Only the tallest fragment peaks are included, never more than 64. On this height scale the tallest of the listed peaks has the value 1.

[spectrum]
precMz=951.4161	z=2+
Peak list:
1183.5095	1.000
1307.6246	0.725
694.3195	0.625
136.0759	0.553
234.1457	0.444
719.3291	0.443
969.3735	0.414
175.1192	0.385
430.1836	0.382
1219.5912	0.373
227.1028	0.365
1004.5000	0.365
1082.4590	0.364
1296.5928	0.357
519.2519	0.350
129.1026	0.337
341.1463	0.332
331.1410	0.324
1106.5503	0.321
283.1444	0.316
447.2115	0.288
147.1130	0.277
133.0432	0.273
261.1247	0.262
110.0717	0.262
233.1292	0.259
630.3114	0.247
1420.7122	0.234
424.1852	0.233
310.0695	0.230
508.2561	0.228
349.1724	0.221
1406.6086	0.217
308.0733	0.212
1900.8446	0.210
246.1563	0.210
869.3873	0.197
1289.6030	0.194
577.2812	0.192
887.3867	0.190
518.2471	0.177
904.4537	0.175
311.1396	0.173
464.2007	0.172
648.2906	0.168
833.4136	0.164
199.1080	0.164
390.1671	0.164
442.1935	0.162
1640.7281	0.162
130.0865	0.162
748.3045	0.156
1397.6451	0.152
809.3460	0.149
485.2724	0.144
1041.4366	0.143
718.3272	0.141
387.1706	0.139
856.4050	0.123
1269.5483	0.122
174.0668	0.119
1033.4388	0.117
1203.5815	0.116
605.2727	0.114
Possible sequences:
1. YFGQHDLGDYELDDSK - near certain
PTMs: none
Formula: C84H116N20O31
Calculated mass: 1900.8115 Da
Share of listed intensity explained: 24%
Cleavages seen: 11 of 15
Explained peaks:
136.0759	imm Y
234.1457	y2
129.1026	y1-H2O
283.1444	a2
147.1130	y1
110.0717	imm H
349.1724	y3
1406.6086	y12
869.3873	y7
577.2812	y5
311.1396	b2
464.2007	y4
130.0865	y1-NH3
748.3045	b6
1041.4366	y9
1269.5483	y11
1033.4388	b9

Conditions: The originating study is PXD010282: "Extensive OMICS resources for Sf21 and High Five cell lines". The study covers Spodoptera frugiperda and Trichoplusia ni. The sample: strain: Sf21; material: cells; extract: tryptic peptides, high pH reversed-phase prefractionated; method: MaxQuant Andromeda peak list, HCD FTMS. Protein digestion was performed with trypsin. Fragments with a clear isotope pattern were recalculated as singly charged ions.